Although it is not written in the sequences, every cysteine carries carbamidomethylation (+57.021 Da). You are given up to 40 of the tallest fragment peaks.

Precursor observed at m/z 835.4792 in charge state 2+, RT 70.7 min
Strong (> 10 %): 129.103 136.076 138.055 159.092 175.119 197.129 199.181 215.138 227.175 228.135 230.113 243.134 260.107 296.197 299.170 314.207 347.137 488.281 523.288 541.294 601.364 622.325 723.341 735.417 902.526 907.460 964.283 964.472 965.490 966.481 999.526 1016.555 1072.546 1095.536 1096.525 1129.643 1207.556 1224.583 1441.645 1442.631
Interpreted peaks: [(488.281, "y4"), (601.364, "y5 +I"), (902.526, "y8 +TSL"), (1129.643, "y10 +LN"), (243.134, "b2 +EL"), (541.294, "b5 +LNA"), (129.103, "y1-H2O"), (523.288, "b5-H2O"), (215.138, "a2")]
Likeliest peptide: ELLNALNTSLINVQK (prob. 0.90)
Modified residues: none
Molecular formula: C73H128N20O24
Error: +1.7 ppm
Matched intensity: 18%
From protein: Enoyl-CoA delta isomerase 1, mitochondrial (LOC552000, A0A7M7R9Y8)
Likely interfering peptide: IISMQMGGDLGQVYR, charge 2, m/z 834.42; its peaks: y1 175.119, b2 227.175, b3 314.207, y5 622.325, y8 907.460, y13 1441.645

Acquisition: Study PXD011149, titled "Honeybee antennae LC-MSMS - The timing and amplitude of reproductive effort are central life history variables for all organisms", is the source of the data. The sample was sourced from Apis mellifera. Digestion enzyme: trypsin. Instrument = Q Exactive.